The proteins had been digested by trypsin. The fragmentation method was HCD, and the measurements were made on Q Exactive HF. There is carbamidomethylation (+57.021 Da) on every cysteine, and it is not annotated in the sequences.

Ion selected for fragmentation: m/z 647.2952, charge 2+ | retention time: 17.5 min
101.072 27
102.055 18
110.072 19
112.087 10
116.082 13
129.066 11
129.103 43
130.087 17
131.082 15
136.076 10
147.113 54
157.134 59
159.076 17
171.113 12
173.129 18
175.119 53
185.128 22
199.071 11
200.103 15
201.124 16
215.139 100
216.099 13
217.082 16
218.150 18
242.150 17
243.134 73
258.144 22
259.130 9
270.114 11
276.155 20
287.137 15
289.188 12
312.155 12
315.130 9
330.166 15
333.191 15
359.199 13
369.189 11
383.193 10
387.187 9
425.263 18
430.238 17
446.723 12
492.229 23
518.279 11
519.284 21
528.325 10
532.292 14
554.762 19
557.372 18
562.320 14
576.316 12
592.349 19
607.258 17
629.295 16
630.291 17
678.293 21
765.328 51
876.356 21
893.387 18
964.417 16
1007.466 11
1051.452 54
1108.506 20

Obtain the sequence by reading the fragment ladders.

The neutral mass is 1292.576 Da for the 2+ precursor at m/z 647.2952.

From a start of water plus a proton (19.018), the y ions read from the C-terminal end:
y1 147.113: +128.095 = K
y2 276.155: +129.042 = E
y4 492.229: +216.074 = a gap (could be D + T, or E + S, in either order)
y5 607.258: +115.029 = D
y6 678.293: +71.035 = A
y7 765.328: +87.035 = S
y8 893.387: +128.059 = Q
y9 964.417: +71.030 = A
y10 1051.452: +87.035 = S
Delta (MH+ - last y): 242.13 = a gap (could be E + L/I, or K + N, in either order)

In the b series, reading runs from the N-terminus and begins at a proton (1.007):
b2 243.134: +242.127 = a gap (could be E + L/I, or K + N, in either order)
b3 330.166: +87.032 = S

Together the steps give [242.127]SAQSAD[216.074]EK, with each open stretch written as its mass.

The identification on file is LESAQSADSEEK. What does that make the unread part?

- LE: calculated 242.127, observed 242.127
- SE: calculated 216.075, observed 216.074
The whole peptide comes to 1292.573 Da, against 1292.576 measured.

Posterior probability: 0.99
Fragment assignments: imm(Q) (101.072) | imm(E) (102.055) | y1-H2O (129.103) | y1-NH3 (130.087) | int. SA-CO (131.082) | y1 (147.113) | int. SA (159.076) | int. ES-H2O (199.071) | int. AQ (200.103) | a2 (215.139) | int. QS (216.099) | int. ES (217.082) | b2 (243.134) | y2-H2O (258.144) | y2-NH3 (259.130) | y2 (276.155) | int. SAQ (287.137) | b3-H2O (312.155) | b3 (330.166) | b4-H2O (383.193) | y3-H2O (387.187) | y4 (492.229) | y5 (607.258) | y6 (678.293) | y7 (765.328) | y8-NH3 (876.356) | y8 (893.387) | y9 (964.417) | y10 (1051.452)